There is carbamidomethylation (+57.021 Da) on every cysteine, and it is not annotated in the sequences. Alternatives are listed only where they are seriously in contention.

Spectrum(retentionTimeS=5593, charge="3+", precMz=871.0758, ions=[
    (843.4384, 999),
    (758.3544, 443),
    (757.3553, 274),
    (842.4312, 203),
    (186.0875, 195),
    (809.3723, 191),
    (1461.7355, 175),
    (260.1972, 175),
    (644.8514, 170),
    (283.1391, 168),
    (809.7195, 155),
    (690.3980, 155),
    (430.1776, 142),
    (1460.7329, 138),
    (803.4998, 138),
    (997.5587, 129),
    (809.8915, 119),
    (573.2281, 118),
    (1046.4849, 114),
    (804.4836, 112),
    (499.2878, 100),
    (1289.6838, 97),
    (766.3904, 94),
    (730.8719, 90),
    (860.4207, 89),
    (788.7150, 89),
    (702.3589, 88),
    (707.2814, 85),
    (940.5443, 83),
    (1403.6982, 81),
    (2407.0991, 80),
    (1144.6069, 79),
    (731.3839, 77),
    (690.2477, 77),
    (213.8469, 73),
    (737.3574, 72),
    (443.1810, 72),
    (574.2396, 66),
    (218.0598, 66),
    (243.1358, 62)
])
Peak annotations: 260.1972 -> y2+, 690.3980 -> y6+, 803.4998 -> y7+, 940.5443 -> y8+, 997.5587 -> y9+, 499.2878 -> y9++, 644.8514 -> y12++, 1403.6982 -> y13+, 702.3589 -> y13++, 1460.7329 -> y14+, 730.8719 -> y14++, 766.3904 -> y15++, 809.8915 -> y16++, 860.4207 -> y17++, 186.0875 -> b2+, 283.1391 -> b3+, 430.1776 -> int PGQM(ox), 707.2814 -> int PGQM(ox)NY, 1461.7355 -> y14+ iso1
Ranking:
- ANPGQM(ox)NYTSAGN(deam)GSFGHLSTELLK: fairly confident
Monoisotopic mass: 2610.2020 Da | Precursor mass error: +1.4 ppm | Protein's organism: Cupriavidus metallidurans | Observed mass: 2610.206 Da

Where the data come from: The sample analysed here came from Cupriavidus metallidurans CH34. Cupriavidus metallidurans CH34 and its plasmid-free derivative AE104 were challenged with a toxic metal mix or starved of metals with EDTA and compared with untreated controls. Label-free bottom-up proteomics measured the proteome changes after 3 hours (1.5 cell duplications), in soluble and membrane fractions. Sample conditions: medium: Tris-buffered mineral salt medium with sodium gluconate. Protein digestion was performed with trypsin. Acquisition: HCD on Orbitrap Exploris 480.